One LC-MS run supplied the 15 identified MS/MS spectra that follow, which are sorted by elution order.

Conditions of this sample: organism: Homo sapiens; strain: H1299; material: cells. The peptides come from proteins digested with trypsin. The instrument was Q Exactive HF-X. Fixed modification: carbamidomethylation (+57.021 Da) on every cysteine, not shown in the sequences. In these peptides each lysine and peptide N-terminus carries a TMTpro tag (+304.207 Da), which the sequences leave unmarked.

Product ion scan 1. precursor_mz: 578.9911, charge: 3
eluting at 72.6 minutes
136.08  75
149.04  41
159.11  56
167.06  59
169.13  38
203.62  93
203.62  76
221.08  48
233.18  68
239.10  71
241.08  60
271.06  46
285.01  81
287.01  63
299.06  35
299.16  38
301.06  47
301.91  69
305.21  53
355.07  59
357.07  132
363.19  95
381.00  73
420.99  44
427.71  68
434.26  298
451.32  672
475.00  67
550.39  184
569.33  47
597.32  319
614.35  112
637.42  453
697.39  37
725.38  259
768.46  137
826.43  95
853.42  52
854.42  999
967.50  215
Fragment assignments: 451.32 y1+ +K, 550.39 y2+ +V, 637.42 y3+ +S, 768.46 y4+ +M, 434.26 b1+ +E, 597.32 b2+ +Y, 725.38 b3+ +Q, 854.42 b4+ +E, 967.50 b5+ +L, 569.33 a2+, 697.39 a3+, 826.43 a4+, 136.08 Y immonium, 305.21 intact tag
Assignment: EYQELMSVK 0.99
Molecular formula: C65[13C]14H129N13[15N]4O23S; Theoretical neutral mass: 1733.9519 Da; Error: -0.2 ppm

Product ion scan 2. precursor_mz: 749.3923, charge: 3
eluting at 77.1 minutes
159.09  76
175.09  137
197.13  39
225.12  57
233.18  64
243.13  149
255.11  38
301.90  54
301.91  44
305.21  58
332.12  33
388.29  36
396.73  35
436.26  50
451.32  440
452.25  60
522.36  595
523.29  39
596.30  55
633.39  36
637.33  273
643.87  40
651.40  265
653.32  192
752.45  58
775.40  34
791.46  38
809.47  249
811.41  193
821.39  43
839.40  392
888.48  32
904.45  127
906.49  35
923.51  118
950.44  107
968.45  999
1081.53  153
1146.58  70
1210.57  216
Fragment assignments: 451.32 y1+ +K, 522.36 y2+ +A, 651.40 y3+ +E, 752.45 y4+ +T, 809.47 y5+ +G, 923.51 y6+ +N, 452.25 b1+ +M[Oxidation], 596.30 b3+ +SG, 653.32 b4+ +G, 839.40 b5+ +W, 968.45 b6+ +E, 1081.53 b7+ +L, 1210.57 b8+ +E, 633.39 y3-H2O+, 791.46 y5-H2O+, 906.49 y6-NH3+, 775.40 b5-CH4SO+, 821.39 b5-H2O+, 904.45 b6-CH4SO+, 950.44 b6-H2O+, 1146.58 b8-CH4SO+, 811.41 a5+, 225.12 internal-EL-H2O, 243.13 internal-EL, 159.09 W immonium, 305.21 intact tag
Assignment: M[Oxidation]SGGWELELNGTEAK 0.98
Molecular formula: C85[13C]14H158N20[15N]4O32S; Theoretical neutral mass: 2245.1546 Da; Error: +0.2 ppm

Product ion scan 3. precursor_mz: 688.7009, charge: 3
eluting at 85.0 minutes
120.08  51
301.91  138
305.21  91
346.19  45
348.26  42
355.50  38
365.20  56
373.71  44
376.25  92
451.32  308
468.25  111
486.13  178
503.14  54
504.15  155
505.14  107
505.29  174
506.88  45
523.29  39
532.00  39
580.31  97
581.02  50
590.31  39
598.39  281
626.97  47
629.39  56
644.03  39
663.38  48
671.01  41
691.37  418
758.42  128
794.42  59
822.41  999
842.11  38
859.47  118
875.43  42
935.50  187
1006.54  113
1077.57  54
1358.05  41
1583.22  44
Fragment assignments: 451.32 y1+ +K, 598.39 y2+ +F, 758.42 y3+ +C, 859.47 y4+ +T, 376.25 b1+ +A, 505.29 b2+ +E, 691.37 b3+ +W, 822.41 b4+ +M, 935.50 b5+ +I, 1006.54 b6+ +A, 1077.57 b7+ +A, 348.26 a1+, 663.38 a3+, 794.42 a4+, 120.08 F immonium, 305.21 intact tag
Assignment: AEWMIAAQTCFK 0.99
Molecular formula: C81[13C]14H148N18[15N]4O24S2; Theoretical neutral mass: 2063.0829 Da; Error: -1.0 ppm

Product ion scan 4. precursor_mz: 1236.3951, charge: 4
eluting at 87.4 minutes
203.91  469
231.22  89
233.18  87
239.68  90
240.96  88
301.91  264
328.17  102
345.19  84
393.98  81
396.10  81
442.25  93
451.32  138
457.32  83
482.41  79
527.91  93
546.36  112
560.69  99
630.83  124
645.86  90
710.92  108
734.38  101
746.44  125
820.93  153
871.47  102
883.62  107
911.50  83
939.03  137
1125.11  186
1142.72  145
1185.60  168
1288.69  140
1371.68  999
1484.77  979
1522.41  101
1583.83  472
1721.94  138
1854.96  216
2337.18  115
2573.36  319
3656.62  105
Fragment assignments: 451.32 y1+ +K, 883.62 y2+ +K, 1142.72 y4+ +CV, 939.03 y10++, 546.36 b2+ +IQ, 746.44 b4+ +AE, 442.25 b5++ +H, 1371.68 b10+, 1484.77 b11+ +L, 1583.83 b12+ +V, 820.93 b13++ +G, 1854.96 b15+ +VD, 734.38 b11-NH3++, 328.17 internal-PMV
Assignment: IQAEHSESGQLVGVDLNTGEPMVAAEVGVWDNYCVKK 0.90
Molecular formula: C198[13C]21H348N50[15N]6O68S2; Theoretical neutral mass: 4941.5463 Da; Error: +1.0 ppm

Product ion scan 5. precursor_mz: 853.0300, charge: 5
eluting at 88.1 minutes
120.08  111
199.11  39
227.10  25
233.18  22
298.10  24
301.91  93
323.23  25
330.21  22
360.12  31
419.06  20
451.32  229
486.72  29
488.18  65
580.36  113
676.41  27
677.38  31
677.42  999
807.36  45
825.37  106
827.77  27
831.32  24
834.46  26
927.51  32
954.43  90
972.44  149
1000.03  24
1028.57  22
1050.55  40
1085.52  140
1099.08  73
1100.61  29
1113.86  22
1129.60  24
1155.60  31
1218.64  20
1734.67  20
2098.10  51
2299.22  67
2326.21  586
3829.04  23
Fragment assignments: 451.32 y1+ +K, 580.36 y2+ +E, 677.42 y3+ +P, 825.37 b5+, 972.44 b6+ +F, 1085.52 b7+ +L, 2098.10 b16+, 1099.08 b17++ +V, 2326.21 b18+ +E, 330.21 y3-H2O++, 807.36 b5-H2O+, 954.43 b6-H2O+, 199.11 internal-EP-CO, 227.10 internal-EP, 360.12 internal-PM[Oxidation]D, 488.18 internal-PM[Oxidation]DQ, 120.08 F immonium
Assignment: CSEGSFLLTTFPRPVTVEPM[Oxidation]DQLDDEEGLPEK 0.90
Molecular formula: C174[13C]14H296N40[15N]4O63S2; Theoretical neutral mass: 4260.1103 Da; Error: +0.8 ppm

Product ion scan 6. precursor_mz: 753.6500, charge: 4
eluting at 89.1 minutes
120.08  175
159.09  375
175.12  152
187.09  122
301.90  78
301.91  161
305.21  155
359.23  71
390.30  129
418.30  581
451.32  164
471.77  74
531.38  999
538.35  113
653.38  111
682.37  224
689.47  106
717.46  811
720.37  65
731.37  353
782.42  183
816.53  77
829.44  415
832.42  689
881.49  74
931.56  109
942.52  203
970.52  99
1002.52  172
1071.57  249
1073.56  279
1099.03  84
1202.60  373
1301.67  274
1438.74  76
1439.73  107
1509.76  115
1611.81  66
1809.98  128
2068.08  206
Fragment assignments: 175.12 y1+ +R, 731.37 y6+, 832.42 y7+ +T, 1002.52 y9+ +GI, 1073.56 y10+ +A, 1202.60 y11+ +E, 1301.67 y12+ +V, 1438.74 y13+ +H, 1509.76 y14+ +A, 418.30 b1+ +I, 531.38 b2+ +L, 717.46 b3+ +W, 816.53 b4+ +V, 931.56 b5+ +D, 1809.98 b13+, 390.30 a1+, 689.47 a3+, 159.09 W immonium, 305.21 intact tag
Assignment: ILWVDENNLTAHVEAGITGQELER 0.99
Molecular formula: C126[13C]7H212N34[15N]2O43; Theoretical neutral mass: 3010.5685 Da; Error: +0.8 ppm
Looks chimeric with: DYVFIEFCVEDSK (3+, m/z 753.72): 451.32 y1+, 538.35 y2+, 653.38 y3+, 682.37 b3+, 782.42 y4+, 829.44 b4+, 881.49 y5+, 942.52 b5+, 1071.57 b6+

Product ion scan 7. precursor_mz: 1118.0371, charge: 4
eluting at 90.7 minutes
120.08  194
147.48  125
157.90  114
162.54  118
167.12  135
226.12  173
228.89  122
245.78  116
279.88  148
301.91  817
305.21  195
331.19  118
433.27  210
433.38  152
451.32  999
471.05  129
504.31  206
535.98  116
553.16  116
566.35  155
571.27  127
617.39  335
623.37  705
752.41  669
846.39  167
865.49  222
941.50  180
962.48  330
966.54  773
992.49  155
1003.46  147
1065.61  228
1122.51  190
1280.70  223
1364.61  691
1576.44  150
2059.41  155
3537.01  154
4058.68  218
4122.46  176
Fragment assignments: 451.32 y1+ +K, 566.35 y2+ +D, 623.37 y3+ +G, 752.41 y4+ +E, 865.49 y5+ +L, 966.54 y6+ +T, 1065.61 y7+ +V, 1280.70 y9+ +SQ, 941.50 y15++, 433.27 b1+ +Q, 504.31 b2+ +A, 617.39 b3+ +I, 962.48 b6+ +DDD, 1122.51 b7+ +C, 1364.61 b9+ +NQ, 226.12 internal-PQ, 120.08 F immonium, 305.21 intact tag
Assignment: QAIDDDCNQTGQM[Oxidation]TAGFLDWPQGTFASQVTLEGDK 0.90
Molecular formula: C179[13C]14H296N46[15N]4O67S2; Theoretical neutral mass: 4468.1084 Da; Error: +2.4 ppm

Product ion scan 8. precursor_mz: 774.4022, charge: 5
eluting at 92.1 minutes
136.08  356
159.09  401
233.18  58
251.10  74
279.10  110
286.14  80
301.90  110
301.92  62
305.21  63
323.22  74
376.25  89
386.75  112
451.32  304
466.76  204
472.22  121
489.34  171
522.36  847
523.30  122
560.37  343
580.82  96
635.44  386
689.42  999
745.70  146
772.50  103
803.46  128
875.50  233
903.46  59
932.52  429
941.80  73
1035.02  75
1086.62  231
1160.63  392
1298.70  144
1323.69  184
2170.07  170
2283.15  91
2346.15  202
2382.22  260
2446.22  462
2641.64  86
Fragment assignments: 451.32 y1+ +K, 522.36 y2+ +A, 635.44 y3+ +I, 772.50 y4+ +H, 386.75 y4++, 1086.62 y8+, 1298.70 y10+ +PD, 2446.22 y20+, 903.46 y22+++ +YV, 941.80 y23+++ +D, 376.25 b1+ +A, 489.34 b2+ +I, 560.37 b3+ +A, 689.42 b4+ +E, 875.50 b5+ +W, 932.52 b6+ +G, 1160.63 b8+ +LD, 1323.69 b9+ +Y, 2170.07 y18-CH4SO+, 2283.15 y19-CH4SO+, 2382.22 y20-CH4SO+, 251.10 internal-DY-CO, 279.10 internal-DY, 286.14 internal-GLD, 472.22 internal-WGLD, 136.08 Y immonium, 159.09 W immonium, 305.21 intact tag
Assignment: AIAEWGLDYVVLTSVDRDDM[Oxidation]PDGGAEHIAK 0.99
Molecular formula: C158[13C]14H269N39[15N]4O55S; Theoretical neutral mass: 3866.9646 Da; Error: +2.6 ppm

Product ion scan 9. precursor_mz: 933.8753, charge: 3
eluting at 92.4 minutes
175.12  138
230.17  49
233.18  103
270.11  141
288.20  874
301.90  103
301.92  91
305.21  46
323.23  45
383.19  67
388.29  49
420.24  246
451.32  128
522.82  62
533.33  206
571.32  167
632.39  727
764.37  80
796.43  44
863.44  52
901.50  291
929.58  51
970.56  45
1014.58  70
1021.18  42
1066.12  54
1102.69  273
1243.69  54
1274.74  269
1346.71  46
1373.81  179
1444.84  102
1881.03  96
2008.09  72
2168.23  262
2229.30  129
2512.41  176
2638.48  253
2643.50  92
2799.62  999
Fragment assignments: 175.12 y1+ +R, 288.20 y2+ +I, 571.32 y5+ +PAD, 1102.69 y7+ +KV, 1274.74 y9+ +GD, 1373.81 y10+ +V, 1444.84 y11+ +A, 2168.23 y18+, 420.24 b1+ +D, 533.33 b2+ +I, 632.39 b3+ +V, 901.50 b6+ +PGD, 1014.58 b7+ +I, 2229.30 b16+, 2512.41 b19+ +PAD, 2799.62 precursor+, 270.11 internal-PGD, 383.19 internal-PGDI, 305.21 intact tag
Assignment: DIVPGDIVEIAVGDKVPADIR 0.99
Molecular formula: C113[13C]14H213N27[15N]4O38; Theoretical neutral mass: 2798.6039 Da; Error: +0.1 ppm

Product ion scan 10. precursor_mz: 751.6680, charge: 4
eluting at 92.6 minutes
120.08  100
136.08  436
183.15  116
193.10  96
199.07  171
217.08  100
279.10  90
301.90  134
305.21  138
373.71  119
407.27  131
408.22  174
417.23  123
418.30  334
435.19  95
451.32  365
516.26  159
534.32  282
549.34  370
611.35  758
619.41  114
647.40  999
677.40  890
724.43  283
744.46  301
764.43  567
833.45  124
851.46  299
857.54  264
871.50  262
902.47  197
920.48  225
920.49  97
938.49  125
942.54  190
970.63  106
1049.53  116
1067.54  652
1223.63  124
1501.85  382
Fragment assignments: 451.32 y1+ +K, 611.35 y2+ +C, 724.43 y3+ +L, 871.50 y4+ +F, 942.54 y5+ +A, 534.32 b2+ +TQ, 647.40 b3+ +I, 744.46 b4+ +P, 857.54 b5+ +I, 970.63 b6+ +L, 619.41 a3+, 120.08 F immonium, 136.08 Y immonium, 305.21 intact tag
Assignment: TQIPILTYQGGSVEAAQAFLCK 0.90
Molecular formula: C123[13C]14H221N29[15N]4O39S; Theoretical neutral mass: 3002.6396 Da; Error: +1.1 ppm

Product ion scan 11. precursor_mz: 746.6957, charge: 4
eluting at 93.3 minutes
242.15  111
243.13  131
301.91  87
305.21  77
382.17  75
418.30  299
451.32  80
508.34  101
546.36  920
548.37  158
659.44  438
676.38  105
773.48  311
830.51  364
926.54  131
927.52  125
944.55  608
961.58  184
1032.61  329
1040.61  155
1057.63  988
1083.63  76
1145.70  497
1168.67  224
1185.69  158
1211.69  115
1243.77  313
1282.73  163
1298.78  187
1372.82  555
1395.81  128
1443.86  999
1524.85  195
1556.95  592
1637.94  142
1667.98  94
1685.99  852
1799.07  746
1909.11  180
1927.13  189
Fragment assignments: 451.32 y1+ +K, 548.37 y2+ +P, 961.58 y5+ +QER, 1032.61 y6+ +A, 1145.70 y7+ +L, 1372.82 y9+ +QV, 1443.86 y10+ +A, 1556.95 y11+ +L, 1685.99 y12+ +E, 1799.07 y13+ +L, 1927.13 y14+ +Q, 418.30 b1+ +L, 546.36 b2+ +Q, 659.44 b3+ +L, 773.48 b4+ +N, 830.51 b5+ +G, 944.55 b6+ +N, 1057.63 b7+ +L, 1185.69 b8+ +Q, 1298.78 b9+ +L, 1667.98 y12-H2O+, 1909.11 y14-H2O+, 926.54 b6-H2O+, 927.52 b6-NH3+, 1040.61 b7-NH3+, 1168.67 b8-NH3+, 242.15 internal-QL, 243.13 internal-LE, 305.21 intact tag
Assignment: LQLNGNLQLELAQVLAQERPK 0.99
Molecular formula: C120[13C]14H229N33[15N]4O38; Theoretical neutral mass: 2982.7475 Da; Error: +2.1 ppm

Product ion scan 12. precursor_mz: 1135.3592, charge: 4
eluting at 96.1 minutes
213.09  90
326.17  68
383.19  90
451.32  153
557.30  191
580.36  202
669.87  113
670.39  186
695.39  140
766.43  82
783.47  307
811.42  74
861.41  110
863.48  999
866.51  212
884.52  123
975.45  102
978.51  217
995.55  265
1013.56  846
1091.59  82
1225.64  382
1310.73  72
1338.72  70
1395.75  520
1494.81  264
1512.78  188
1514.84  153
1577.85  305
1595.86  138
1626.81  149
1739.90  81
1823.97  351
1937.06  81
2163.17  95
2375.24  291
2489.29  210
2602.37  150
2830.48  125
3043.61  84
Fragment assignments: 451.32 y1+ +K, 580.36 y2+ +E, 695.39 y3+ +D, 766.43 y4+ +A, 863.48 y5+ +P, 978.51 y6+ +D, 1091.59 y7+ +L, 1514.84 y11+, 2163.17 y16+, 2375.24 y18+ +PD, 2489.29 y19+ +N, 2602.37 y20+ +I, 2830.48 y22+ +DL, 557.30 b2+ +HD, 670.39 b3+ +L, 783.47 b4+ +L, 884.52 b5+ +T, 1013.56 b6+ +E, 1225.64 b8+ +PD, 1338.72 b9+ +L, 669.87 b9++, 1395.75 b10+ +G, 1494.81 b11+ +V, 1595.86 b12+ +T, 1823.97 b14+ +ID, 1937.06 b15+ +L, 866.51 b5-H2O+, 995.55 b6-H2O+, 1577.85 b12-H2O+, 1310.73 a9+, 213.09 internal-PD, 326.17 internal-PDL, 383.19 internal-PDLG
Assignment: HDLLTEPDLGVTIDLINPDTYRIDPNVLLDPADEK 0.99
Molecular formula: C190[13C]14H327N45[15N]4O66; Theoretical neutral mass: 4537.4089 Da; Error: -0.3 ppm

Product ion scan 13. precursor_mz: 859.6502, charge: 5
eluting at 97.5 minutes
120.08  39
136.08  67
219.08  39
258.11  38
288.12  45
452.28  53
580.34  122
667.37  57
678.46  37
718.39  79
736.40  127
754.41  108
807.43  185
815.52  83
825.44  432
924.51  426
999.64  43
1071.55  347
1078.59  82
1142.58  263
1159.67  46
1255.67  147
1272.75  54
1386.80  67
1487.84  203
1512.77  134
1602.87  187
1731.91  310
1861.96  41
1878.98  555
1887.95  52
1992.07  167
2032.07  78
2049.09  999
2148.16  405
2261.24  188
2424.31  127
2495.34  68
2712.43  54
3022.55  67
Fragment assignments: 678.46 y3+ +AKR, 815.52 y4+ +H, 999.64 y6+ +AI, 1159.67 y7+ +C, 1272.75 y8+ +L, 1386.80 y9+ +N, 1487.84 y10+ +T, 1602.87 y11+ +D, 1731.91 y12+ +E, 1878.98 y13+ +F, 1992.07 y14+ +L, 2049.09 y15+ +G, 2148.16 y16+ +V, 2261.24 y17+ +L, 2424.31 y18+ +Y, 2495.34 y19+ +A, 452.28 b1+ +F, 580.34 b2+ +Q, 667.37 b3+ +S, 754.41 b4+ +S, 825.44 b5+ +A, 924.51 b6+ +V, 1071.55 b7+ +M[Oxidation], 1142.58 b8+ +A, 1255.67 b9+ +L, 1512.77 b11+ +QE, 1861.96 y13-NH3+, 2032.07 y15-NH3+, 3022.55 y24-NH3+, 736.40 b4-H2O+, 807.43 b5-H2O+, 1078.59 b8-CH4SO+, 219.08 internal-M[Oxidation]A, 258.11 internal-QE, 288.12 internal-EAS, 120.08 F immonium, 136.08 Y immonium
Assignment: FQSSAVM[Oxidation]ALQEASEAYLVGLFEDTNLCAIHAKR 0.99
Molecular formula: C177[13C]14H303N45[15N]4O58S2; Theoretical neutral mass: 4293.2059 Da; Error: +2.0 ppm

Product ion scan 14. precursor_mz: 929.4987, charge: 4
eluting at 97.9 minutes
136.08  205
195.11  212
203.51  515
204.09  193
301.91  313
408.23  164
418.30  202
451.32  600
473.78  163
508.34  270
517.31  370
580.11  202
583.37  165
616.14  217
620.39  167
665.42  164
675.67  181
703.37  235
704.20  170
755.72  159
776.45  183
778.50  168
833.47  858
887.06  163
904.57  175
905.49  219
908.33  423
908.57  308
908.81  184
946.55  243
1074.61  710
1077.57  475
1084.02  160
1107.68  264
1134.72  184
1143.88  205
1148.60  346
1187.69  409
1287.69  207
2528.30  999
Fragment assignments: 517.31 y4+, 703.37 y6+ +AD, 1077.57 y10+, 1148.60 y11+ +A, 2528.30 y25+, 418.30 b1+ +L, 776.45 b5+, 833.47 b6+ +G, 946.55 b7+ +L, 1074.61 b8+ +Q, 1187.69 b9+ +I, 195.11 internal-PP
Assignment: LAEGTGLQIPPAAQQALQMSGSLAFGAVADLQTR 0.90
Molecular formula: C156[13C]7H269N43[15N]2O51S; Theoretical neutral mass: 3713.9735 Da; Error: -2.1 ppm

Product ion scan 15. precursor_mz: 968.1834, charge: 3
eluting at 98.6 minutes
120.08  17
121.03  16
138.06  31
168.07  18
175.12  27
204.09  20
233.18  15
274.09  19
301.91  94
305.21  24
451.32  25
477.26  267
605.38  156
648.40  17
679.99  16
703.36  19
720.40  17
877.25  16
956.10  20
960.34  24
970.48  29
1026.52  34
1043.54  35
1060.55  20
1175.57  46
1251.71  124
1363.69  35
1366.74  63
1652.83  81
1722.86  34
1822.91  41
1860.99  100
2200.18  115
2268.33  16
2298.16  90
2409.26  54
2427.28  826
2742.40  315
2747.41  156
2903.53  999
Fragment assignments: 175.12 y1+ +R, 605.38 y5+, 720.40 y6+ +D, 1251.71 y11+, 1366.74 y12+ +D, 2200.18 y20+, 477.26 b2+ +GD, 703.36 b4+ +PE, 1043.54 b7+ +SPR, 1722.86 b14+, 2298.16 b19+, 2409.26 y22-NH3+, 1026.52 b7-NH3+, 120.08 F immonium, 305.21 intact tag
Assignment: GDPESPRPPALDDAFSILDLFLGR 0.90
Molecular formula: C125[13C]7H205N31[15N]2O40; Theoretical neutral mass: 2901.5197 Da; Error: +3.0 ppm